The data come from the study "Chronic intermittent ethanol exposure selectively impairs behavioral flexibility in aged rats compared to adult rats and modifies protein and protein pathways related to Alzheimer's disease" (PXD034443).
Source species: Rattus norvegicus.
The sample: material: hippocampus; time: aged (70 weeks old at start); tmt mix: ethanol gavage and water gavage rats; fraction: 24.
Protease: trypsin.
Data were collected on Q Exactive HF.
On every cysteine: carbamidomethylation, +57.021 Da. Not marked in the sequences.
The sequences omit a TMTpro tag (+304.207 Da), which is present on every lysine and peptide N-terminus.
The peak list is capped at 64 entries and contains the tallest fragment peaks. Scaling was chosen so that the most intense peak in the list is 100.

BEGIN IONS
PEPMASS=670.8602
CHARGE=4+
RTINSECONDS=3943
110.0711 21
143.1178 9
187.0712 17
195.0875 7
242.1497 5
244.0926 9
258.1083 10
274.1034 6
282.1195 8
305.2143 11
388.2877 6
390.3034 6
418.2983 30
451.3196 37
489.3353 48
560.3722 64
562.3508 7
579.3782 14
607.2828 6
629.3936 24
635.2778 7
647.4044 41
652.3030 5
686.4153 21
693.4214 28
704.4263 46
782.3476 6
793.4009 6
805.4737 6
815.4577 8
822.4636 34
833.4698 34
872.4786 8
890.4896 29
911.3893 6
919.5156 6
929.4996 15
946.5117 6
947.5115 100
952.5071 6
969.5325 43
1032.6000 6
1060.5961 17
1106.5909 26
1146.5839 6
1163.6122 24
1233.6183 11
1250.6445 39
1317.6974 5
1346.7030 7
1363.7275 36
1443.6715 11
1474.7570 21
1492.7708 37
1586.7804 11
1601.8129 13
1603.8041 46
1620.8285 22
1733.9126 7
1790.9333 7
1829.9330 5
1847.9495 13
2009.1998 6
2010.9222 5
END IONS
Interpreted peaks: 110.07: Imm-H; 187.07: GE internal; 195.09: GH internal; 242.15: LQ internal; 244.09: EN internal; 258.11: QE internal; 274.10: SGE internal; 282.12: SGH internal; 305.21: intact tag; 390.30: a1; 418.30: b1; 451.32: y1; 489.34: b2; 560.37: b3; 562.35: y2-NH3; 579.38: y2; 629.39: b4-H2O; 647.40: b4; 686.42: b5-H2O; 693.42: y3; 704.43: b5; 805.47: a6; 815.46: b6-H2O; 822.46: y4; 833.47: b6; 872.48: b7-H2O; 890.49: b7; 919.52: a8; 929.50: b8-H2O; 947.51: b8; 952.51: y5-NH3; 969.53: y5; 1032.60: a9; 1060.60: b9; 1106.59: y6; 1146.58: y7-NH3; 1163.61: y7; 1233.62: y8-NH3; 1250.64: y8; 1317.70: b11; 1346.70: y9-NH3; 1363.73: y9; 1474.76: y10-H2O; 1492.77: y10; 1603.80: y11-NH3; 1620.83: y11; 1733.91: y12; 1790.93: y13; 1829.93: y14-H2O; 1847.95: y14
Candidate sequences:
* LAASGEGGLQELSGHFENQK (almost certain)
Mods: only the fixed ones
Elemental formula: C104[13C]14H188N28[15N]4O38
Mass error: +0.1 ppm
Share of listed intensity explained: 91%
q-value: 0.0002
Protein: Drebrin (Dbn1, Q07266)
Residues: 43-62
Protein's organism: Rattus norvegicus
Neutral mass: 2679.412 Da